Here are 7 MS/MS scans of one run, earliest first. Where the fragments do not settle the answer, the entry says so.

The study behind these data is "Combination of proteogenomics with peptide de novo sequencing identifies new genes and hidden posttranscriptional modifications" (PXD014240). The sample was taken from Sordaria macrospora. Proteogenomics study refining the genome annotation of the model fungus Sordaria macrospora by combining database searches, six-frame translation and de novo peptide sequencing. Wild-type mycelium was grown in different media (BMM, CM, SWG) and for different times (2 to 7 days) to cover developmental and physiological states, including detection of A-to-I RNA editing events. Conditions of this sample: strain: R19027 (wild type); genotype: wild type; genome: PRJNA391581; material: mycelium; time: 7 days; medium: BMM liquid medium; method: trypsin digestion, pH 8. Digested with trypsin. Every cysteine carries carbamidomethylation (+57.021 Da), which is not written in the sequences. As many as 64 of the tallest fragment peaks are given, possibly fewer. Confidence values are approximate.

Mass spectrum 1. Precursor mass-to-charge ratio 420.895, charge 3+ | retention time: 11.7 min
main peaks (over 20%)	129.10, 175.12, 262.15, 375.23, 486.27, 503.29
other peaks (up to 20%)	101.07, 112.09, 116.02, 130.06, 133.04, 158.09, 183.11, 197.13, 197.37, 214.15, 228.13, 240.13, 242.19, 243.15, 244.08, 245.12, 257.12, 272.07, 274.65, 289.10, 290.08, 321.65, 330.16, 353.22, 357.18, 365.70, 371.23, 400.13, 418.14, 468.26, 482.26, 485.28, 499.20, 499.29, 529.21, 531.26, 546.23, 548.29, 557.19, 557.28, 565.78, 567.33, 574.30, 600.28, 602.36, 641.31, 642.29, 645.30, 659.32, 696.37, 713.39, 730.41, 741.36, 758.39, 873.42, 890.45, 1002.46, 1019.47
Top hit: IKECQVQISR
ID confidence: 99%
Mods: only the fixed ones; Intensity explained: 73%; Bonds covered: 9 of 9; Species: Sordaria macrospora
Assigned peaks: 503.29 -> y(4), 375.23 -> y(3), 486.27 -> y(4)-NH3, 262.15 -> y(2), 175.12 -> y(1), 659.32 -> b(5), 602.36 -> y(5), 485.28 -> y(4)-H2O, 565.78 -> y(9)-NH3(2+), 272.07 -> internal EC-H2O, 245.12 -> y(2)-NH3, 642.29 -> b(5)-NH3, 242.19 -> b(2), 890.45 -> y(7), 574.30 -> y(9)(2+), 730.41 -> y(6), 228.13 -> internal QV, 713.39 -> y(6)-NH3, 133.04 -> Imm-C(cam), 243.15 -> y(4)-H2O(2+), 546.23 -> internal KECQ, 400.13 -> internal ECQ-H2O, 257.12 -> b(4)-H2O(2+), 158.09 -> y(1)-NH3, 758.39 -> b(6), 353.22 -> b(3)-H2O, 289.10 -> internal CQ, 873.42 -> y(7)-NH3, 290.08 -> internal EC, 418.14 -> internal ECQ, 321.65 -> b(5)-NH3(2+), 1002.46 -> y(8)-NH3, 371.23 -> b(3), 641.31 -> b(5)-H2O, 330.16 -> b(5)(2+), 531.26 -> b(4), 112.09 -> Imm-R-NH3, 741.36 -> b(6)-NH3

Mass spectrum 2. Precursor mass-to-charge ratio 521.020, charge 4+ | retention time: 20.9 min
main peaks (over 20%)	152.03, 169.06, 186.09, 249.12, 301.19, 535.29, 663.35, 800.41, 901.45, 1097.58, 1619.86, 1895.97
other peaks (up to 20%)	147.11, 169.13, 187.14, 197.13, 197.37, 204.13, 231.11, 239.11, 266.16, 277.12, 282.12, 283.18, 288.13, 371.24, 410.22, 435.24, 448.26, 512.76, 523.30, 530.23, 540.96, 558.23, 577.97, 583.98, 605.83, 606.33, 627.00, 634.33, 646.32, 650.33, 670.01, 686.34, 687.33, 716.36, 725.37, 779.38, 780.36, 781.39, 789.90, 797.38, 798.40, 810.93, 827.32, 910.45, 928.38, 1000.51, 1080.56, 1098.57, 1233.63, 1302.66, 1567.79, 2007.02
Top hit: GQFESGHKIPVTHQSFPGK
ID confidence: 99%
Mods: none; Intensity explained: 71%; Bonds covered: 13 of 18; Species: Sordaria macrospora
Assigned peaks: 1895.97 -> y(17), 301.19 -> y(3), 1097.58 -> y(10), 186.09 -> b(2), 169.06 -> b(2)-NH3, 800.41 -> y(7), 901.45 -> y(8), 1619.86 -> y(15), 535.29 -> y(5), 249.12 -> internal FE-CO, 663.35 -> y(6), 147.11 -> y(1), 646.32 -> y(6)-NH3, 204.13 -> y(2), 277.12 -> internal FE, 169.13 -> internal PV-CO, 410.22 -> internal SGHK, 197.13 -> internal PV, 239.11 -> internal TH, 282.12 -> internal SGH, 448.26 -> y(4), 2007.02 -> y(18)-NH3, 266.16 -> internal HK, 650.33 -> internal PVTHQS, 283.18 -> y(3)-H2O, 435.24 -> internal PVTH, 605.83 -> y(11)(2+), 1000.51 -> y(9)

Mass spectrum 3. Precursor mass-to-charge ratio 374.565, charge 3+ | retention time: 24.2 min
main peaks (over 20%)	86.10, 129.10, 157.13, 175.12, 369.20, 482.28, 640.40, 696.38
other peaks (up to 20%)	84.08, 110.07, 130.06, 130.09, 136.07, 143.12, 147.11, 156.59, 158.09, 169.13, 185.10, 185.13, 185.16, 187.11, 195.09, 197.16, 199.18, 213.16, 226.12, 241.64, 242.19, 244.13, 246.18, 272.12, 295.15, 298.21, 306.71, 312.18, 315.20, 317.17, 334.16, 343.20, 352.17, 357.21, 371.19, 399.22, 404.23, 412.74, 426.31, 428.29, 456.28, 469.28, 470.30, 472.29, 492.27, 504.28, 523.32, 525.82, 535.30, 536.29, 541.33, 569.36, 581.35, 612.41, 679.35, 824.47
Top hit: ALIKDVLGHR
ID confidence: 99%
Mods: none; Intensity explained: 82%; Bonds covered: 9 of 9; Species: Sordaria macrospora
Assigned peaks: 86.10 -> Imm-L/I, 369.20 -> y(3), 696.38 -> y(6), 157.13 -> a(2), 482.28 -> y(4), 175.12 -> y(1), 640.40 -> b(6), 84.08 -> Imm-K-NH3, 412.74 -> y(7)(2+), 581.35 -> y(5), 541.33 -> b(5), 185.13 -> b(2), 469.28 -> y(8)(2+), 824.47 -> y(7), 312.18 -> y(2), 242.19 -> internal IK, 612.41 -> a(6), 110.07 -> Imm-H, 357.21 -> internal IKD, 185.16 -> internal VL-CO, 195.09 -> internal GH, 185.10 -> y(3)(2+), 343.20 -> internal KDV, 156.59 -> y(2)(2+), 456.28 -> internal IKDV, 241.64 -> y(4)(2+), 244.13 -> internal KD, 404.23 -> y(7)-NH3(2+), 352.17 -> y(3)-NH3, 298.21 -> b(3), 679.35 -> y(6)-NH3, 523.32 -> b(5)-H2O, 213.16 -> internal VL, 470.30 -> internal LIKD, 158.09 -> y(1)-NH3, 525.82 -> y(9)(2+), 295.15 -> y(2)-NH3, 426.31 -> b(4)

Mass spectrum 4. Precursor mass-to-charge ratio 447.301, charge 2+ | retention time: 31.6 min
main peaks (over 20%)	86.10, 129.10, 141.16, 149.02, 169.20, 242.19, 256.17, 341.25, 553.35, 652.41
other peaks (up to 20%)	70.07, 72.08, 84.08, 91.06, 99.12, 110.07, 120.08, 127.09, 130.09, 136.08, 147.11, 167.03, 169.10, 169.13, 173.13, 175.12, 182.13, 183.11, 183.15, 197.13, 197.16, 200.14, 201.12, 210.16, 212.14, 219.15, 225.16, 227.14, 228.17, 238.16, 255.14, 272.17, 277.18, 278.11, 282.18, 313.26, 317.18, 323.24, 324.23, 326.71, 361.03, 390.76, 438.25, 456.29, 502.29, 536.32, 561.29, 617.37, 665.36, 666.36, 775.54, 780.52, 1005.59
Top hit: IKVPALPR
ID confidence: 99%
Mods: none; Intensity explained: 50%; Bonds covered: 6 of 7; Species: Sordaria macrospora
Assigned peaks: 553.35 -> y(5), 652.41 -> y(6), 242.19 -> b(2), 341.25 -> b(3), 86.10 -> Imm-L/I, 277.18 -> y(5)(2+), 72.08 -> Imm-V, 70.07 -> Imm-P, 84.08 -> Imm-K-NH3, 323.24 -> b(3)-H2O, 255.14 -> y(2)-NH3, 175.12 -> y(1), 272.17 -> y(2), 169.13 -> internal VP-CO, 456.29 -> y(4), 390.76 -> y(7)(2+), 324.23 -> b(3)-NH3, 228.17 -> internal KV, 536.32 -> y(5)-NH3, 326.71 -> y(6)(2+), 282.18 -> internal PAL, 169.10 -> internal PA, 313.26 -> a(3), 225.16 -> b(2)-NH3, 780.52 -> y(7), 197.13 -> internal VP

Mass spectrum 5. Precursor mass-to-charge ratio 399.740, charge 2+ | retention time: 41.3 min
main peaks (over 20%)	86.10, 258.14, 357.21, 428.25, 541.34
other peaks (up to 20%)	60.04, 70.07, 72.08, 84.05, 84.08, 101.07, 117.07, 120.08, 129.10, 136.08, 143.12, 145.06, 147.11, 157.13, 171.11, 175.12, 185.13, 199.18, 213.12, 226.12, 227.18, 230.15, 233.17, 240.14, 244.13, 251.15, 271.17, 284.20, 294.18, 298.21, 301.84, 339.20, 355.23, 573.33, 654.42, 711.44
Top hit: SIGVNVIP
ID confidence: 70%
Also possible: something else (prob. 30%)
Assigned peaks: 86.10 -> Imm-L/I, 541.34 -> y(5), 357.21 -> b(4), 258.14 -> b(3), 60.04 -> a(1), 72.08 -> Imm-V, 711.44 -> y(7), 143.12 -> internal IG-CO, 70.07 -> Imm-P, 240.14 -> b(3)-H2O, 339.20 -> b(4)-H2O, 230.15 -> a(3), 171.11 -> internal IG

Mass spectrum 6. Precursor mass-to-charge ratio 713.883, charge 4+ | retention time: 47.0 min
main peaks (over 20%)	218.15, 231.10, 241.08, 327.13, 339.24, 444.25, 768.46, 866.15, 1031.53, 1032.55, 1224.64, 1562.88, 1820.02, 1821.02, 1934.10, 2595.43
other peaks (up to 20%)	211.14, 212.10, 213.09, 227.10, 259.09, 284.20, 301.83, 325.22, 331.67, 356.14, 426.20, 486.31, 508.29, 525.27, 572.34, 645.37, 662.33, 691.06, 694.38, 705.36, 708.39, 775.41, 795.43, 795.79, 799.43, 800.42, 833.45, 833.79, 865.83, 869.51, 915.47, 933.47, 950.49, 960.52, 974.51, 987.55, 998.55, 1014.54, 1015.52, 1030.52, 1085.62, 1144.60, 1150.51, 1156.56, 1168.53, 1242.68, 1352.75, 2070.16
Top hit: EEPNDVVHLGTVPLKPEETPVKPEAK
ID confidence: 99%
Mods: none; Intensity explained: 48%; Bonds covered: 13 of 25; Species: Sordaria macrospora
Assigned peaks: 1224.64 -> y(11), 1562.88 -> y(14), 231.10 -> a(2), 444.25 -> y(4), 1821.02 -> y(17)+i, 768.46 -> y(7), 241.08 -> b(2)-H2O, 327.13 -> internal PND, 1820.02 -> y(17), 339.24 -> internal PLK, 218.15 -> y(2), 662.33 -> internal PNDVVH, 259.09 -> b(2), 869.51 -> y(8), 2070.16 -> y(19), 1352.75 -> y(12), 426.20 -> internal PNDV, 572.34 -> y(5), 525.27 -> internal PNDVV, 998.55 -> y(9), 356.14 -> b(3), 694.38 -> internal PLKPEE, 325.22 -> internal PVK

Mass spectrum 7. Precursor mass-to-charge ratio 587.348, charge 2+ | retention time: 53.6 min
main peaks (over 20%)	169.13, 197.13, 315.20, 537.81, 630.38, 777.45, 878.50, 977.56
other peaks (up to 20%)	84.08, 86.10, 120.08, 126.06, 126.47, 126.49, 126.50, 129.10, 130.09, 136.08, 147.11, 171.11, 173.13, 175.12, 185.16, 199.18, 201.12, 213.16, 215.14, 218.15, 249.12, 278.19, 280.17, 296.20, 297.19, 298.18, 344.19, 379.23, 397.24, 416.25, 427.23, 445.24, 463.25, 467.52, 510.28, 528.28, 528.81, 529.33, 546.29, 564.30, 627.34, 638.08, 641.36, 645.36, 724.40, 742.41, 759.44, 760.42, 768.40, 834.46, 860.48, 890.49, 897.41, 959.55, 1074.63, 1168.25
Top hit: VPVTFTLTPAK
ID confidence: 99%
Mods: none; Intensity explained: 89%; Bonds covered: 10 of 10; Species: Sordaria macrospora
Assigned peaks: 878.50 -> y(8), 169.13 -> a(2), 197.13 -> b(2), 315.20 -> y(3), 977.56 -> y(9), 537.81 -> y(10)(2+), 777.45 -> y(7), 630.38 -> y(6), 86.10 -> Imm-L/I, 298.18 -> y(3)-NH3, 1074.63 -> y(10), 528.81 -> y(10)-H2O(2+), 147.11 -> y(1), 416.25 -> y(4), 546.29 -> internal PVTFT, 129.10 -> y(1)-H2O, 529.33 -> y(5), 296.20 -> b(3), 860.48 -> y(8)-H2O, 120.08 -> Imm-F, 445.24 -> internal PVTF, 397.24 -> b(4), 130.09 -> y(1)-NH3, 84.08 -> Imm-K-NH3, 297.19 -> y(3)-H2O, 201.12 -> y(2)-NH3, 463.25 -> internal TFTL, 959.55 -> y(9)-H2O, 249.12 -> internal TF, 218.15 -> y(2), 379.23 -> b(4)-H2O, 760.42 -> y(7)-NH3, 278.19 -> b(3)-H2O, 645.36 -> b(6), 759.44 -> y(7)-H2O, 215.14 -> internal TL